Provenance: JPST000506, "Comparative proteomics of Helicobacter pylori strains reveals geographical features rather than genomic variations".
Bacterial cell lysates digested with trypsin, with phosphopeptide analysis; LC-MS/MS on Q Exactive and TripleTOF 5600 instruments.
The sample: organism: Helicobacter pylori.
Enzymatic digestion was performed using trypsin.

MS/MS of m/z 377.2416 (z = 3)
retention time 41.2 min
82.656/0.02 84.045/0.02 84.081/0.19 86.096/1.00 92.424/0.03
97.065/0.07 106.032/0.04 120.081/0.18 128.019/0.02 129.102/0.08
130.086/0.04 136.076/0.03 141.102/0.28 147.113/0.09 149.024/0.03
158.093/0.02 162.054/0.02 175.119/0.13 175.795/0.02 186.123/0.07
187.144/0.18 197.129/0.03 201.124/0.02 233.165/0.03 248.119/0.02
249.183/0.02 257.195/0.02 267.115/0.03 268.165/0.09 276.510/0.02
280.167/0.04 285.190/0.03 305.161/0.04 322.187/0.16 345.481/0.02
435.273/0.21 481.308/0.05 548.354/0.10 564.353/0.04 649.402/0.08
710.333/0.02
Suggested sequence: [Carbamidomethyl]-KVPVTILFR
Confidence: favoured
Close rivals: K[Carbamidomethyl]VPVTILFR [outside chance]
Protein: Bifunctional DNA-directed RNA polymerase subunit beta-beta' (rpoBC, O25806); Location: 205-213; Observed mass: 1128.703 Da
Peak identities, taking the likeliest candidate: 175.12 [y1 +R], 322.19 [y2 +F], 435.27 [y3 +L], 548.35 [y4 +I], 649.40 [y5 +T], 186.12 [b1 +[Carbamidomethyl]-K], 285.19 [b2 +V], 481.31 [b4 +PV], 158.09 [y1-17], 305.16 [y2-17], 268.17 [b2-17], 564.35 [b5-18], 257.20 [a2], 197.13 [internal VP], 201.12 [internal VT], 84.08 [immonium K-17], 86.10 [immonium L/I], 120.08 [immonium F]